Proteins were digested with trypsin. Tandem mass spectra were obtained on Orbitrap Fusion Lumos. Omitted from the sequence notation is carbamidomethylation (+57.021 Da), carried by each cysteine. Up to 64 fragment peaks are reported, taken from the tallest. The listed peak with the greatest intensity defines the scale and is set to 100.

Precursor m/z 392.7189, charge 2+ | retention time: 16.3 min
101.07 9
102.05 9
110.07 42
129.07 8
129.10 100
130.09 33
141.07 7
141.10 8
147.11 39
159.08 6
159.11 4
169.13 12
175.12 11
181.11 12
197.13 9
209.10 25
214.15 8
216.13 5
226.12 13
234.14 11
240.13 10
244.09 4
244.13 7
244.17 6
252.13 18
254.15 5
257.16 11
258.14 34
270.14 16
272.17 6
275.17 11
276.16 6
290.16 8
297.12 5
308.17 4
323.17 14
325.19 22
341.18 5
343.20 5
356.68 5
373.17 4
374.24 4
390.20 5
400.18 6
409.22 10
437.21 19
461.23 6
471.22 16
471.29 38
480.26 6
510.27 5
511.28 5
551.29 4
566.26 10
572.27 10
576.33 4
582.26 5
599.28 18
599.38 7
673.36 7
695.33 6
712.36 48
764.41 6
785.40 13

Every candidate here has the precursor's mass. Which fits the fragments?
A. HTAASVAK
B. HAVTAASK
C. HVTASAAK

B

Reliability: 99%
What each peak is:
m/z 110.07: imm. H
m/z 129.10: y1-H2O
m/z 130.09: y1-NH3
m/z 147.11: y1
m/z 181.11: a2
m/z 209.10: b2
m/z 216.13: y2-H2O
m/z 226.12: int. TAA-H2O
m/z 234.14: y2
m/z 244.13: int. TAA
m/z 290.16: b3-H2O
m/z 308.17: b3
m/z 343.20: int. AVTA
m/z 409.22: b4
m/z 480.26: b5
m/z 551.29: b6
m/z 576.33: y6